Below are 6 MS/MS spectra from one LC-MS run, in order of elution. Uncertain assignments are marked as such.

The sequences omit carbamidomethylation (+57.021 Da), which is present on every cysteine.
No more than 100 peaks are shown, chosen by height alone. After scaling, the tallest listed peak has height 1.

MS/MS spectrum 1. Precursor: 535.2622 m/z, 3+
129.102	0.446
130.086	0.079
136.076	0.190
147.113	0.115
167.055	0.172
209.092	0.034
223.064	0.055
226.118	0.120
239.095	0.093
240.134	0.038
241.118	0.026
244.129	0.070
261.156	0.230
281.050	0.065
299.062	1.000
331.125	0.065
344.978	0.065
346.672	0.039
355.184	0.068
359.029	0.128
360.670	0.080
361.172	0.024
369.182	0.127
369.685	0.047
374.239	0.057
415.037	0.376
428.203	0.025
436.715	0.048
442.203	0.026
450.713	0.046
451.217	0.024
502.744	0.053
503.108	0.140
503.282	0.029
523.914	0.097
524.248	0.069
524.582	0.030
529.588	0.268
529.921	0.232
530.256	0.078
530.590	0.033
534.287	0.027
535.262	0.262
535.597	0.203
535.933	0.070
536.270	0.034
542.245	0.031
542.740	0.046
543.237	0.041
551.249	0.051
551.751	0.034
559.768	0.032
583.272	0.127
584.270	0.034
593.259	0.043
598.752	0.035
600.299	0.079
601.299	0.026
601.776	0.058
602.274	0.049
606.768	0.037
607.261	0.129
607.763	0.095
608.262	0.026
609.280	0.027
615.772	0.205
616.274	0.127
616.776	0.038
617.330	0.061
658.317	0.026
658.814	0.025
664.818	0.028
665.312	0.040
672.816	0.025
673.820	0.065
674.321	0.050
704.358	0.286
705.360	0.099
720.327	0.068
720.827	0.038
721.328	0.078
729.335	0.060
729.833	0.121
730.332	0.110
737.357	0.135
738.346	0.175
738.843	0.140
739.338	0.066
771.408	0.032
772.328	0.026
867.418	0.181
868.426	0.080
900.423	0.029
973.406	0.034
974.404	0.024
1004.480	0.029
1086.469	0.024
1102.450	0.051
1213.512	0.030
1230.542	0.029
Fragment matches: 147.113 = y(1); 261.156 = y(2); 374.239 = y(3); 503.282 = y(4); 617.330 = y(5); 704.358 = y(6); 867.418 = y(7); 1004.480 = y(8); 502.744 = y(8)++; 559.768 = y(9)++; 673.820 = y(11)++; 738.346 = y(12)++; 600.299 = b(5); 737.357 = b(6); 369.182 = b(6)++; 900.423 = b(7); 450.713 = b(7)++; 551.249 = b(9)++; 1230.542 = b(10); 615.772 = b(10)++; 729.335 = b(12)++; 129.102 = y(1)-H2O; 130.086 = y(1)-NH3; 244.129 = y(2)-NH3; 664.818 = y(11)-H2O++; 665.312 = y(11)-NH3++; 729.833 = y(12)-NH3++; 240.134 = b(2)-H2O; 241.118 = b(2)-NH3; 583.272 = b(5)-NH3; 720.327 = b(6)-NH3; 360.670 = b(6)-NH3++; 442.203 = b(7)-NH3++; 542.245 = b(9)-H2O++; 542.740 = b(9)-NH3++; 1213.512 = b(10)-NH3; 606.768 = b(10)-H2O++; 607.261 = b(10)-NH3++; 529.588 = precursor-NH3+++; 535.262 = precursor+++; 331.125 = internal SNE; 136.076 = immonium Y; 361.172 = b(6)-NH3++ 13C; 369.685 = b(6)++ 13C; 451.217 = b(7)++ 13C; 529.921 = precursor-NH3+++ 13C; 530.256 = precursor-NH3+++ 13C2; 530.590 = precursor-NH3+++ 13C3; 535.597 = precursor+++ 13C; 535.933 = precursor+++ 13C2; 536.270 = precursor+++ 13C3; 543.237 = b(9)-NH3++ 13C; 551.751 = b(9)++ 13C; 601.299 = b(5) 13C; 607.763 = b(10)-NH3++ 13C; 608.262 = b(10)-NH3++ 13C2; 616.274 = b(10)++ 13C; 616.776 = b(10)++ 13C2; 674.321 = y(11)++ 13C; 705.360 = y(6) 13C; 730.332 = y(12)-NH3++ 13C; 738.843 = y(12)++ 13C; 868.426 = y(7) 13C
Interpretation: KEEVNHYSNEINK
Assignment confidence: 0.99
Elemental formula: C68H106N20O25
Matched intensity: 64%
Cleavages seen: 11 of 12

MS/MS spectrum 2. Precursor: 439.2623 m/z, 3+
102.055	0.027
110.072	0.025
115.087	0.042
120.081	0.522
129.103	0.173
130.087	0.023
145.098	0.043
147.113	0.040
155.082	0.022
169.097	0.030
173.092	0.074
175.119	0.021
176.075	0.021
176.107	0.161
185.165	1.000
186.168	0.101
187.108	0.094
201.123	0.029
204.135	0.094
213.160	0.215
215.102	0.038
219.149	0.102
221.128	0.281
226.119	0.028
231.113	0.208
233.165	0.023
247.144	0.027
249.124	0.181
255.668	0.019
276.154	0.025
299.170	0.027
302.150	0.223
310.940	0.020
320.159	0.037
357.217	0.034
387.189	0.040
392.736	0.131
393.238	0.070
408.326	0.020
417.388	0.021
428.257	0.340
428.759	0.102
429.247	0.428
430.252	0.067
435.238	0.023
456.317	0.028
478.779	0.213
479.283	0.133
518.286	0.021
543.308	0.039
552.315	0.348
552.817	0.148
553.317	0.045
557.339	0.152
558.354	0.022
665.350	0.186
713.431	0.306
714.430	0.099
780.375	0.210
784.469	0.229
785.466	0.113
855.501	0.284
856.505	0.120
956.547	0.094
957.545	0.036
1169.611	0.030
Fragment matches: 147.113 = y(1); 204.135 = y(2); 429.247 = y(4); 557.339 = y(5); 713.431 = y(7); 357.217 = y(7)++; 784.469 = y(8); 392.736 = y(8)++; 855.501 = y(9); 428.257 = y(9)++; 956.547 = y(10); 478.779 = y(10)++; 552.315 = y(11)++; 213.160 = b(2); 129.103 = y(1)-H2O; 130.087 = y(1)-NH3; 187.108 = y(2)-NH3; 543.308 = y(11)-H2O++; 185.165 = a(2); 145.098 = internal TA-CO; 155.082 = internal TA-H2O; 173.092 = internal TA; 219.149 = internal VF-CO; 221.128 = internal FT-CO; 226.119 = internal PQ; 231.113 = internal FT-H2O; 247.144 = internal VF; 249.124 = internal FT; 299.170 = internal AAGV; 302.150 = internal FTA-H2O; 320.159 = internal FTA; 120.081 = immonium F; 186.168 = a(2) 13C; 393.238 = y(8)++ 13C; 428.759 = y(9)++ 13C; 430.252 = y(4) 13C; 479.283 = y(10)++ 13C; 552.817 = y(11)++ 13C; 553.317 = y(11)++ 13C2; 714.430 = y(7) 13C; 785.466 = y(8) 13C; 856.505 = y(9) 13C; 957.545 = y(10) 13C
Interpretation: LVFTAAGVKPQGK
Assignment confidence: 0.99
Elemental formula: C61H102N16O16
Matched intensity: 87%
Cleavages seen: 9 of 12

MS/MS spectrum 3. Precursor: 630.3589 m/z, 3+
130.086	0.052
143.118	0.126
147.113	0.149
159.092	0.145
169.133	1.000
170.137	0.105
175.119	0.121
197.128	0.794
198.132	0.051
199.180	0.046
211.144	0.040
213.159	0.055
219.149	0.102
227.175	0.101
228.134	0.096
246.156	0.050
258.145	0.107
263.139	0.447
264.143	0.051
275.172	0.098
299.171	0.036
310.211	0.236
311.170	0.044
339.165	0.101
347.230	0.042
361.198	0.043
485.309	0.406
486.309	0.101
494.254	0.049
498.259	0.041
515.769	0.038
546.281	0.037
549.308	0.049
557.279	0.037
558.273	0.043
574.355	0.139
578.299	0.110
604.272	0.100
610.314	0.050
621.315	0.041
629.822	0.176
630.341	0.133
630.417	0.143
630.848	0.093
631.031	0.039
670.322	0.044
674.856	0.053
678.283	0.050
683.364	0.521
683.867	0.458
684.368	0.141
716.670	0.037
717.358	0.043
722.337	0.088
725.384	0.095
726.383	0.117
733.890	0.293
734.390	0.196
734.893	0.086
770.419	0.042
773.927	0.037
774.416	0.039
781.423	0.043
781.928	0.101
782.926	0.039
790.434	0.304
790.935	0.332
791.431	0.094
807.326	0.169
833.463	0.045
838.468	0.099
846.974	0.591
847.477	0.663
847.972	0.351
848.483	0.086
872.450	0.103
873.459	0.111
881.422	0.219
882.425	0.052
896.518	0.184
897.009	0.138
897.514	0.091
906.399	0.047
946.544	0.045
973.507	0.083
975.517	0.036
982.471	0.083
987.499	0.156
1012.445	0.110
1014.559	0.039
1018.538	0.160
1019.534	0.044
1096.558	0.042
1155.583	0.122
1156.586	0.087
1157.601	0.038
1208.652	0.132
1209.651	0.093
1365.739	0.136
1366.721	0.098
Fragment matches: 147.113 = y(1); 275.172 = y(2); 485.309 = y(4); 1018.538 = y(8); 1155.583 = y(9); 578.299 = y(9)++; 1365.739 = y(11); 683.364 = y(11)++; 733.890 = y(12)++; 790.434 = y(13)++; 846.974 = y(14)++; 896.518 = y(15)++; 197.128 = b(2); 310.211 = b(3); 130.086 = y(1)-NH3; 258.145 = y(2)-NH3; 674.856 = y(11)-NH3++; 725.384 = y(12)-NH3++; 781.423 = y(13)-H2O++; 781.928 = y(13)-NH3++; 838.468 = y(14)-NH3++; 169.133 = a(2); 199.180 = internal IL-CO; 211.144 = internal PL; 213.159 = internal VI; 227.175 = internal IL; 170.137 = a(2) 13C; 198.132 = b(2) 13C; 486.309 = y(4) 13C; 683.867 = y(11)++ 13C; 684.368 = y(11)++ 13C2; 734.390 = y(12)++ 13C; 734.893 = y(12)++ 13C2; 790.935 = y(13)++ 13C; 791.431 = y(13)++ 13C2; 847.477 = y(14)++ 13C; 847.972 = y(14)++ 13C2; 1019.534 = y(8) 13C; 1156.586 = y(9) 13C
Interpretation: PVILTPLHFDRDPLQK
Assignment confidence: 0.99
Elemental formula: C88H141N23O23
Matched intensity: 62%
Cleavages seen: 10 of 15

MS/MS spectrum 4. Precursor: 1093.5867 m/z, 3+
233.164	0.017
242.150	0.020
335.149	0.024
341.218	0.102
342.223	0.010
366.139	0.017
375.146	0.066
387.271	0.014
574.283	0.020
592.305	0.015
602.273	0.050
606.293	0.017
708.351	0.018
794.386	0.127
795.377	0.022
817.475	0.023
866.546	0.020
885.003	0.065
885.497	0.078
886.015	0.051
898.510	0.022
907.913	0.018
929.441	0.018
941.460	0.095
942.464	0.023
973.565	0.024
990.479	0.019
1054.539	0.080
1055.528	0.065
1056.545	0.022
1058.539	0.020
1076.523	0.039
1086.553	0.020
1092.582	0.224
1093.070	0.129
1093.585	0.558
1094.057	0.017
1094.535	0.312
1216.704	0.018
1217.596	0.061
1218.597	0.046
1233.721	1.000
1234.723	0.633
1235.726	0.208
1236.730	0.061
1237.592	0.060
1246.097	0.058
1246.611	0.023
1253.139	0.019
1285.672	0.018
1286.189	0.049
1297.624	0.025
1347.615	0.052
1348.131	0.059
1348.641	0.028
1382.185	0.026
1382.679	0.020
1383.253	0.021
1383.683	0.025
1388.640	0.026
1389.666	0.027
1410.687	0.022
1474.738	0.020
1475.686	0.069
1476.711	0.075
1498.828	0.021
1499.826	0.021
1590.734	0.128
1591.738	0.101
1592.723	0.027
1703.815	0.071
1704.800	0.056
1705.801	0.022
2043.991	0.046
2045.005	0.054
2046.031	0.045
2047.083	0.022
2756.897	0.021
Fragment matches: 335.149 = y(2); 606.293 = y(5); 794.386 = y(7); 941.460 = y(8); 1054.539 = y(9); 1217.596 = y(10); 1388.640 = y(12); 1475.686 = y(13); 1590.734 = y(14); 1703.815 = y(15); 907.913 = y(16)-H2O++; 942.464 = y(8) 13C; 1218.597 = y(10) 13C; 1591.738 = y(14) 13C
Interpretation: VVPFLTRPKVPVLQ(+0.98)LDSGNYLFSTSAICR
Assignment confidence: 0.55
Other possibilities: VVPFLTRPKVPVLQLDSGNYLFSTSAICR picked at isotope +1 - 0.35

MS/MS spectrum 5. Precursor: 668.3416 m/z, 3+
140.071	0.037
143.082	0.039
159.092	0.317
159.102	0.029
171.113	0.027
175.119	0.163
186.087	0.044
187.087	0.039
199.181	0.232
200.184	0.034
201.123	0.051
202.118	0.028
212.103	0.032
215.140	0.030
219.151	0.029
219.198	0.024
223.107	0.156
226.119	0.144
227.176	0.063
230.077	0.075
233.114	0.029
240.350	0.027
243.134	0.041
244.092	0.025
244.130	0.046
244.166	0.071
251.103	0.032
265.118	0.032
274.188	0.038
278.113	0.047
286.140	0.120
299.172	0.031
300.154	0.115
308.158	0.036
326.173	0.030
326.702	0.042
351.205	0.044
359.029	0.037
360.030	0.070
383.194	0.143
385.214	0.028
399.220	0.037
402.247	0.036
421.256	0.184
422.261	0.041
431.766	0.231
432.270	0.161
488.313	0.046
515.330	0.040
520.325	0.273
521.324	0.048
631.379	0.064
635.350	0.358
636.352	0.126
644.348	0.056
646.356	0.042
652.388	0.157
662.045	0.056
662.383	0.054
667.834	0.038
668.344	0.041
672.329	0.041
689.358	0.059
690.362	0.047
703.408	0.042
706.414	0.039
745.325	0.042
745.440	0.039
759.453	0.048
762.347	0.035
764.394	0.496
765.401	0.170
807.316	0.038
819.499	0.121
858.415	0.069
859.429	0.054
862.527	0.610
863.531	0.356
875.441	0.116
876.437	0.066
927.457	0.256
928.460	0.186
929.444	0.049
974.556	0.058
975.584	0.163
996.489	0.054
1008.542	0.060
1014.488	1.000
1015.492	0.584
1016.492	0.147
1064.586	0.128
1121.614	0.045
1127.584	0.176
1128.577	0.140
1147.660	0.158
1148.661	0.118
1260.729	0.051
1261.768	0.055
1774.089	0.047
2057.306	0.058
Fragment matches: 175.119 = y(1); 274.188 = y(2); 421.256 = y(3); 520.325 = y(4); 635.350 = y(5); 764.394 = y(6); 927.457 = y(7); 1014.488 = y(8); 1127.584 = y(9); 227.176 = b(2); 689.358 = b(6); 875.441 = b(7); 672.329 = b(6)-NH3; 858.415 = b(7)-NH3; 199.181 = a(2); 171.113 = internal LG; 186.087 = internal GQ; 201.123 = internal LS; 223.107 = internal SY-CO; 251.103 = internal SY; 278.113 = internal YN; 299.172 = internal LGQ; 159.092 = immonium W; 200.184 = a(2) 13C; 422.261 = y(3) 13C; 521.324 = y(4) 13C; 636.352 = y(5) 13C; 690.362 = b(6) 13C; 765.401 = y(6) 13C; 876.437 = b(7) 13C; 928.460 = y(7) 13C; 1015.492 = y(8) 13C; 1016.492 = y(8) 13C2
Interpretation: ILGQYNWLSYEDVFVR picked at isotope +1
Assignment confidence: 0.90
Elemental formula: C95H136N22O26
Matched intensity: 53%
Cleavages seen: 11 of 15

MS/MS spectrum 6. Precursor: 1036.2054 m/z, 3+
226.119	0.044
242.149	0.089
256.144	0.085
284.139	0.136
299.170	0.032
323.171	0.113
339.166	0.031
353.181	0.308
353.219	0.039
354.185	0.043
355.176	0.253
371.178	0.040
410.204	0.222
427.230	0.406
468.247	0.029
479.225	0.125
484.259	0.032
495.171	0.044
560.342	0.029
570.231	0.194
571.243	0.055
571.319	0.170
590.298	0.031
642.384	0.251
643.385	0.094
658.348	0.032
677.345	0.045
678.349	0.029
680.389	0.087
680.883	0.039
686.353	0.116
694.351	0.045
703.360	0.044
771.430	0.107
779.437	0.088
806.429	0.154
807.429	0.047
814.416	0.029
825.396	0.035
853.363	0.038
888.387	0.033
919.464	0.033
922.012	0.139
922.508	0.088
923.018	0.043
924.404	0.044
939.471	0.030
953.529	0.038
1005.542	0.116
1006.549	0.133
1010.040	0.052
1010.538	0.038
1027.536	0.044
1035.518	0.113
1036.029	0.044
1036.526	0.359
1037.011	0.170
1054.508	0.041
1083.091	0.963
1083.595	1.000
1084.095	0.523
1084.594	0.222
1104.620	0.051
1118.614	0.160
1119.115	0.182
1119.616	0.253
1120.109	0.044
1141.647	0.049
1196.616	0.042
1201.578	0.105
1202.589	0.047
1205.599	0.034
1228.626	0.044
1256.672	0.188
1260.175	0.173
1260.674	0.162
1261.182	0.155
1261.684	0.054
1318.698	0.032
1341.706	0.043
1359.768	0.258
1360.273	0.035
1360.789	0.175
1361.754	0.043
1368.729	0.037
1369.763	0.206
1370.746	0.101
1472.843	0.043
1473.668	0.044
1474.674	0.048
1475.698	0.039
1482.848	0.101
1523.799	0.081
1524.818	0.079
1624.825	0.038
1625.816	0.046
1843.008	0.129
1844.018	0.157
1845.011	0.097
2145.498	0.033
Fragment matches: 642.384 = y(6); 779.437 = y(7); 1359.768 = y(12); 680.389 = y(12)++; 1472.843 = y(13); 1843.008 = y(16); 922.012 = y(16)++; 1083.091 = y(20)++; 1118.614 = y(21)++; 1260.175 = y(23)++; 1368.729 = y(25)++; 242.149 = b(2); 427.230 = b(4); 353.181 = b(3)-NH3; 410.204 = b(4)-NH3; 570.231 = b(5)-NH3; 853.363 = b(7)-NH3; 924.404 = b(8)-NH3; 226.119 = internal PQ; 256.144 = internal PW-CO; 284.139 = internal PW; 299.170 = internal LQG; 323.171 = internal APGP; 355.176 = internal PWA; 371.178 = internal PCL; 468.247 = internal PQLE; 484.259 = internal PCLL; 354.185 = b(3)-NH3 13C; 643.385 = y(6) 13C; 922.508 = y(16)++ 13C; 923.018 = y(16)++ 13C2; 1083.595 = y(20)++ 13C; 1084.095 = y(20)++ 13C2; 1084.594 = y(20)++ 13C3; 1119.115 = y(21)++ 13C; 1119.616 = y(21)++ 13C2; 1120.109 = y(21)++ 13C3; 1260.674 = y(23)++ 13C; 1261.182 = y(23)++ 13C2; 1261.684 = y(23)++ 13C3; 1844.018 = y(16) 13C; 1845.011 = y(16) 13C2
Interpretation: QLQGCPWAPGPAPCLLPQLELHPGLLDK picked at isotope +1
Assignment confidence: 0.90
Elemental formula: C141H221N37O38S2
Matched intensity: 64%
Cleavages seen: 11 of 27

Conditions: Origin (species): Homo sapiens. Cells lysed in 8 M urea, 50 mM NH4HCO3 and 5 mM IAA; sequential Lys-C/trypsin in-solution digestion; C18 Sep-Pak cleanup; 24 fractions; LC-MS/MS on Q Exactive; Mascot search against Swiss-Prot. Experimental condition: run type: fraction series; strain: Hep3B; material: cells; health: hepatocellular carcinoma; method: Q Exactive, data-dependent LC-MS/MS; fraction: fraction 17. Fragmentation = HCD.